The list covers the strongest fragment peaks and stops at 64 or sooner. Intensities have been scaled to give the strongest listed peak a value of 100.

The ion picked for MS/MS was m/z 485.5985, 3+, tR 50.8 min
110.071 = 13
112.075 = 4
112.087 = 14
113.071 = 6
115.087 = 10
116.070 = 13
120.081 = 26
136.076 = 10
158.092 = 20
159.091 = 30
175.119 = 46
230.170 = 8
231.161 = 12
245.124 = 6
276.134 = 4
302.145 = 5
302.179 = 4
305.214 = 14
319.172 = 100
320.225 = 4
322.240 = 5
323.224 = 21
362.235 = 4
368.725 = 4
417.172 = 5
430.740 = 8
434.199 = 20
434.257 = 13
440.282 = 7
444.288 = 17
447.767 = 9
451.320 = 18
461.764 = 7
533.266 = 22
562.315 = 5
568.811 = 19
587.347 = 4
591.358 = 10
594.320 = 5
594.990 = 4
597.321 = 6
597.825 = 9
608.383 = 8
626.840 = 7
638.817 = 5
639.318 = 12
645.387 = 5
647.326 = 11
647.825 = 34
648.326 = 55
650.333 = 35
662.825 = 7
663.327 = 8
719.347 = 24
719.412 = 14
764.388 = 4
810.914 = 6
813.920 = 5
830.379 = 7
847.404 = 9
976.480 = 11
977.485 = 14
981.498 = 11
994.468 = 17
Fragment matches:
| m/z | ion |
|---|---|
| 112.09 | imm. R-NH3 |
| 120.08 | imm. F |
| 158.09 | y1-NH3 |
| 159.09 | imm. W |
| 175.12 | y1 |
| 231.16 | b1 2+ |
| 245.12 | y2-NH3 |
| 276.13 | internal FQ |
| 302.15 | y3-NH3 |
| 305.21 | cleaved tag |
| 319.17 | y3 |
| 368.73 | b3 2+ |
| 417.17 | y4-NH3 |
| 434.20 | y4 |
| 461.76 | b4 2+ |
| 533.27 | y5 |
| 568.81 | b6 2+ |
| 591.36 | b2-NH3 |
| 597.32 | b7 2+ |
| 597.83 | b7 2+ isotope |
| 608.38 | b2 |
| 719.35 | y6 |
| 719.41 | b3-NH3 |
| 830.38 | y7-NH3 |
| 847.40 | y7 |
| 994.47 | y8 |
Putative peptide: (+304.21)-RFQWVDGSR
Match probability: 0.99
Formula: C59[13C]7H100N18[15N]2O17 | Calculated monoisotopic mass: 1453.7751 Da | Error: -1.0 ppm | Bond coverage: 8 of 8

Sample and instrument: Source species: Homo sapiens. Protease: trypsin. Instrument and fragmentation method: Orbitrap Exploris 480, HCD.